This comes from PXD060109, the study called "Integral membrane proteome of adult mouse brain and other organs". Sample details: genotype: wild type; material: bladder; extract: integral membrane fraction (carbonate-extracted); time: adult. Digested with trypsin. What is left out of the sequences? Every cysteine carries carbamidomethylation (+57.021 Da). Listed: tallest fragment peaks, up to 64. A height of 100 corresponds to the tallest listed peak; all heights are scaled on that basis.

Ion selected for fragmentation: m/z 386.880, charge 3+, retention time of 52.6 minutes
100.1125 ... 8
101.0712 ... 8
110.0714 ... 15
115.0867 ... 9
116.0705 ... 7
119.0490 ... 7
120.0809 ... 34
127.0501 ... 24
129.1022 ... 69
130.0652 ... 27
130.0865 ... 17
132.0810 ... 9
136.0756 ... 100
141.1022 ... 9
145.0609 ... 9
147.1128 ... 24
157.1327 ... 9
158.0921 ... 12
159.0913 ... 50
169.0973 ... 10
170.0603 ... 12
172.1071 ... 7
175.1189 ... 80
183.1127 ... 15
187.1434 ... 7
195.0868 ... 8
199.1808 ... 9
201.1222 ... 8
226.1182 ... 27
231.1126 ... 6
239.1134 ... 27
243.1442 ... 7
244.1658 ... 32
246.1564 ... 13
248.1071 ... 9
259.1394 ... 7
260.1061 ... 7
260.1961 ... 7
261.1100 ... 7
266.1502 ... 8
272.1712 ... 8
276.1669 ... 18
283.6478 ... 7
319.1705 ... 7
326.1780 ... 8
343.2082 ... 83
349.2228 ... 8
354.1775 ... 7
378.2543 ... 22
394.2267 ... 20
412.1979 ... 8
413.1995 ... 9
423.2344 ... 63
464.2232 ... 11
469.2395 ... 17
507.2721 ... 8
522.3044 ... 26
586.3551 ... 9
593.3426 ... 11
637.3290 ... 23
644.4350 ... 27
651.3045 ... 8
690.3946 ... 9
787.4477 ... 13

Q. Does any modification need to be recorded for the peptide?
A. Nope.

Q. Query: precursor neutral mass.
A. With 1.00728 as the proton mass, (m/z − 1.00728) × 3 = 1157.618 Da.

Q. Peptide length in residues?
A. Residue count: 11.

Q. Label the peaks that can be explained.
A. 120.0809 [immonium F] | 145.0609 [a2] | 158.0921 [y1-17] | 175.1189 [y1] | 226.1182 [b5-18^2] | 259.1394 [y2-17] | 266.1502 [PPA internal] | 276.1669 [y2] | 283.6478 [b6^2] | 319.1705 [b7^2] | 354.1775 [b4-18] | 394.2267 [y7^2] | 423.2344 [y3] | 469.2395 [b5] | 522.3044 [y4] | 593.3426 [y5] | 637.3290 [b7] | 690.3946 [y6] | 787.4477 [y7]

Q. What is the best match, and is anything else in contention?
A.
- GDAKPPAVFTR | 99%